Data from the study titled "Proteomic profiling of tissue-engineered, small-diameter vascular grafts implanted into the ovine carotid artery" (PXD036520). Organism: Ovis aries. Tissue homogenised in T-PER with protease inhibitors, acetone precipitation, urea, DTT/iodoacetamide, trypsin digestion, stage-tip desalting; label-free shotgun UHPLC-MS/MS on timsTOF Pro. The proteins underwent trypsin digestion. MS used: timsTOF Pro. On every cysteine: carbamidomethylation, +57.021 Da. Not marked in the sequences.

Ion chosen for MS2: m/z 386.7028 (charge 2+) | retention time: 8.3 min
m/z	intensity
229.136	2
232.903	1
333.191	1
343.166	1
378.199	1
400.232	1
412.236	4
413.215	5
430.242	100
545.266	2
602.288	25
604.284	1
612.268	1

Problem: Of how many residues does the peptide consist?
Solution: Length: 8 residues.

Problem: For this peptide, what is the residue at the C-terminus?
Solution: Arginine, symbol R.

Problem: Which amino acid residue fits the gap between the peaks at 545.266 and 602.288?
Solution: A gap of 57.022 fits glycine (G), residue mass 57.021.

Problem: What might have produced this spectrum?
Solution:
1. GLGDPSAR (99%)

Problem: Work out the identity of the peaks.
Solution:
mz,ion
333.191,y3
343.166,b4
412.236,y4-H2O
413.215,y4-NH3
430.242,y4
545.266,y5
602.288,y6